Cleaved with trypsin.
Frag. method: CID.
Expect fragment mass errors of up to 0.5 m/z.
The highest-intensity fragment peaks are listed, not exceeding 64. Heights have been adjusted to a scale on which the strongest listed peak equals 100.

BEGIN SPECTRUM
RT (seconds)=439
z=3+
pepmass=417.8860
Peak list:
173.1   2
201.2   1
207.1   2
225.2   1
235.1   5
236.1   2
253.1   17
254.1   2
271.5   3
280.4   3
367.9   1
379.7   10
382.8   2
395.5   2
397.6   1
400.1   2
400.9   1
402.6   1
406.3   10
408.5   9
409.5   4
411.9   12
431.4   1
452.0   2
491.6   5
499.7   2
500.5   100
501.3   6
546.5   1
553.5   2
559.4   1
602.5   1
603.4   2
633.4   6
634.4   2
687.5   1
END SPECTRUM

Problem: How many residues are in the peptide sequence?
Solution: Residues: 10.

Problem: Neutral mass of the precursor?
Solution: 1250.636 Da, the result of (m/z minus 1.00728) times 3.

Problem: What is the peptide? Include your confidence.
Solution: DHPLTEQQRK (99%)

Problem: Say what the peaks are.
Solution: 280.4 y4^2, 395.5 y6^2, 500.5 y8^2, 379.7 y9^3, 253.1 b2, 553.5 b9^2, 235.1 b2-H2O, 411.9 precursor-H2O^3